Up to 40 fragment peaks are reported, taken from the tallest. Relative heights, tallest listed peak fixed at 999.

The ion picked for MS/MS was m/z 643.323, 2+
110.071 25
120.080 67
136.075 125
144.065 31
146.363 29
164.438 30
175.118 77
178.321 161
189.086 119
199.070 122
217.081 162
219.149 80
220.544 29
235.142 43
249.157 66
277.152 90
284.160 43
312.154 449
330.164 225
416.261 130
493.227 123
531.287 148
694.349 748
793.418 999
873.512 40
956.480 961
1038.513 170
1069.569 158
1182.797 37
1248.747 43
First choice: DTLYVYDLQR
Probability: 99%
Alternative assignments: -
Chemical formula: C58H88N14O19
Calculated mass: 1284.6350 Da
Intensity explained: 85%
Bonds covered: 7 of 9
Annotation: 136.075 (Y immonium), 175.118 (y1), 189.086 (a2), 199.070 (b2-18), 217.081 (b2), 249.157 (int. LY-28), 277.152 (int. LY), 312.154 (b3-18), 330.164 (b3), 416.261 (y3), 493.227 (b4), 531.287 (y4), 694.349 (y5), 793.418 (y6), 956.480 (y7), 1069.569 (y8)

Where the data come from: Species listed for the study: Yarrowia lipolytica and Rhodotorula toruloides. Sample details: strain: IFO0880; material: cells; method: label-free data-dependent acquisition, Orbitrap Fusion Lumos. The protease used was trypsin. Precursors were fragmented using HCD.